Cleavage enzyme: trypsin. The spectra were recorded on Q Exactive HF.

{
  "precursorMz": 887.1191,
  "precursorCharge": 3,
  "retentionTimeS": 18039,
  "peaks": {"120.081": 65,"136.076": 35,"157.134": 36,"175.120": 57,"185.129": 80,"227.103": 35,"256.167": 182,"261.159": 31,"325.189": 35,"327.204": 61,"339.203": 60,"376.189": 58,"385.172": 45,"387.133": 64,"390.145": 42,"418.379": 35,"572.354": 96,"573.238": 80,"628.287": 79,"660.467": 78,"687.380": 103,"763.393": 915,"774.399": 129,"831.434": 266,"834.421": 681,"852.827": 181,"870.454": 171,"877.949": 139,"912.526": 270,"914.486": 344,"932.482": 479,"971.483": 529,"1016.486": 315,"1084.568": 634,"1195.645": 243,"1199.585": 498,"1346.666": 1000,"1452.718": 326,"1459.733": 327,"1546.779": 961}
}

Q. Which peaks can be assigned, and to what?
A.
175.120: y_1
763.393: y_6
834.421: y_7
971.483: y_8
1084.568: y_9
1199.585: y_10
1346.666: y_11
1459.733: y_12
1546.779: y_13
1016.486: y_17++
185.129: b_2
256.167: b_3
157.134: a_2
227.103: PE internal
261.159: LF internal
327.204: AALA internal
376.189: LFD internal
387.133: PEC[Carbamidomethyl] internal
120.081: immonium F

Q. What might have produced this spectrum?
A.
1. LAALATSPEC[Carbamidomethyl]VSLFDLHAPFASWR, almost certain, 98%